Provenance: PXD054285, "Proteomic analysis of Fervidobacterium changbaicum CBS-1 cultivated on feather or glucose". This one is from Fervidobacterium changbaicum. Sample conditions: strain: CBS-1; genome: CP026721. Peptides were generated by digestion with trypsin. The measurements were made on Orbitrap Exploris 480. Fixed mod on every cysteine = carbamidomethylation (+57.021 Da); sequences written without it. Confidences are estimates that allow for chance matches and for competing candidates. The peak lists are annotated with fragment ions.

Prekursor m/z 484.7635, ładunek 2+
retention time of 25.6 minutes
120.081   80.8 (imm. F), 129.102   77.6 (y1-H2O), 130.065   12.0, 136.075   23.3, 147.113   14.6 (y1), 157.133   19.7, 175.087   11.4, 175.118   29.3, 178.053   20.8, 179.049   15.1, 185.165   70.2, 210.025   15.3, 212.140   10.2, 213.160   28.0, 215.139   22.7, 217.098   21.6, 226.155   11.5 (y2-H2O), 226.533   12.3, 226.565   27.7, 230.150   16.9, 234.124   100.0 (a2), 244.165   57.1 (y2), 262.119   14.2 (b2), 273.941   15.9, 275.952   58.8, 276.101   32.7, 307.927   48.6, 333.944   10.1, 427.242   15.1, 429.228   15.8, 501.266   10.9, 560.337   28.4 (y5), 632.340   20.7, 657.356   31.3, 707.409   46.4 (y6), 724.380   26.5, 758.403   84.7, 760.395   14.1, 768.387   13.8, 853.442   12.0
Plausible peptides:
- NFFSTKPK: 0.98
PTMs: none
Molecular formula: C46H69N11O12
Theoretical neutral mass: 967.5127 Da
Precursor mass error: -0.3 ppm
Backbone bonds with an ion: 4 of 7
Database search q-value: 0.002
Observed mass: 967.512 Da
Termini: one end was not made by the enzyme
Residues whose order the peaks leave open: N1-F2, S4-K6